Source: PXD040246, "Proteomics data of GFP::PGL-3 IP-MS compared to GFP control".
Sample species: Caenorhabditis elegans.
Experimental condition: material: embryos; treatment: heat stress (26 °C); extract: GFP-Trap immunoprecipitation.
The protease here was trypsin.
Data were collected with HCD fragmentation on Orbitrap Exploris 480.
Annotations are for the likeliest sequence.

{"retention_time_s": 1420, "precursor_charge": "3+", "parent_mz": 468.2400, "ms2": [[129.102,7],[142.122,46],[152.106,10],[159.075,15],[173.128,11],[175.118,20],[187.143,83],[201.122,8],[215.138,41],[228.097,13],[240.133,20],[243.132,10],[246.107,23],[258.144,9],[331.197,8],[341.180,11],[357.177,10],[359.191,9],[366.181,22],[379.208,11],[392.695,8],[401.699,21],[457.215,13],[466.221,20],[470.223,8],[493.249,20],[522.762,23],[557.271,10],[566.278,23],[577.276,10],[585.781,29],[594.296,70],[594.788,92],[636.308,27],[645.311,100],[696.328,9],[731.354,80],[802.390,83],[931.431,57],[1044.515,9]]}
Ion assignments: {"175.118": "y1", "379.208": "y3", "493.249": "y4", "594.296": "y5", "731.354": "y6", "366.181": "y6(2+)", "802.390": "y7", "401.699": "y7(2+)", "931.431": "y8", "466.221": "y8(2+)", "1044.515": "y9", "522.762": "y9(2+)", "566.278": "y10(2+)", "594.788": "y11(2+)", "645.311": "y12(2+)", "215.138": "b2", "359.191": "b4", "577.276": "y5-NH3", "357.177": "y6-H2O(2+)", "392.695": "y7-H2O(2+)", "457.215": "y8-H2O(2+)", "557.271": "y10-H2O(2+)", "585.781": "y11-H2O(2+)", "636.308": "y12-H2O(2+)", "341.180": "b4-H2O", "187.143": "a2", "331.197": "a4", "159.075": "int. TG", "173.128": "int. SL-CO", "201.122": "int. SL", "228.097": "int. TGS-H2O", "240.133": "int. GSL-H2O", "243.132": "int. LE", "246.107": "int. TGS", "258.144": "int. GSL"}
Candidates, best first:
1. ITGSLEAHTNGFR [99%]
Modified residues: none | Precursor mass error: -1.4 ppm | Intensity explained: 93% | Backbone bonds with an ion: 11 of 12 | Measured neutral mass: 1401.698 Da